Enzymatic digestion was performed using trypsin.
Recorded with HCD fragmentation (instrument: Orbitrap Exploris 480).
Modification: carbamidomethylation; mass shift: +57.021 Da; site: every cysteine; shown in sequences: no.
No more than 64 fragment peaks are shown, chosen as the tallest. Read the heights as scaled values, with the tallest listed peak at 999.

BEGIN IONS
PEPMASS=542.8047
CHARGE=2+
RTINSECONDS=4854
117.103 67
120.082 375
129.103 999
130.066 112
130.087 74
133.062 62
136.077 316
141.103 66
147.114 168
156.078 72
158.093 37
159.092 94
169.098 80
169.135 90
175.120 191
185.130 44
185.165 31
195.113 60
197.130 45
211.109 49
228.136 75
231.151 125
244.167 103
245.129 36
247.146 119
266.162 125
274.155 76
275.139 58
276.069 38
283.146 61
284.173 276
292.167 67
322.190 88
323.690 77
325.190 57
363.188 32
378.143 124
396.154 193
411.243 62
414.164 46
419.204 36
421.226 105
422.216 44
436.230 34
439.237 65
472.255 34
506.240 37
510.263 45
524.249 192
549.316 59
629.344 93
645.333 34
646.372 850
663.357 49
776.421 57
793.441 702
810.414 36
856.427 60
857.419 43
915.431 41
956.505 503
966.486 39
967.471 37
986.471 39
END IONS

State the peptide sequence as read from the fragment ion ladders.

The 2+ precursor ion, m/z 542.8047, has neutral mass 1083.595 Da.

y series, read from the C-terminus, starting from water plus a proton (19.018):
y1 175.120: +156.102 = R
y2 322.190: +147.070 = F
y3 436.230: +114.040 = N
y4 549.316: +113.086 = L/I
y5 646.372: +97.056 = P
y6 793.441: +147.069 = F
y7 956.505: +163.064 = Y
MH+ minus the last y ion: 128.10 = K

From the N-terminus, the b series, with one proton (1.007) as its origin:
b2 292.167: +291.160 = a gap (could be K + Y, in either order)
b3 439.237: +147.070 = F

Assigned peptide KYFPLNFR, theoretical mass 1083.587 Da. Telling L from I takes more than these masses.

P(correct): 99%
Peak identities: Imm-F (120.082), Imm-Y (136.077), y1-NH3 (158.093), y1 (175.120), internal LN (228.136), internal FP (245.129), b2-H2O (274.155), b2-NH3 (275.139), b2 (292.167), y2 (322.190), y5++ (323.690), b5++ (325.190), a3 (411.243), y3-NH3 (419.204), b3-H2O (421.226), y3 (436.230), b3 (439.237), y4 (549.316), y5-NH3 (629.344), y5 (646.372), y6-NH3 (776.421), y6 (793.441), y7 (956.505)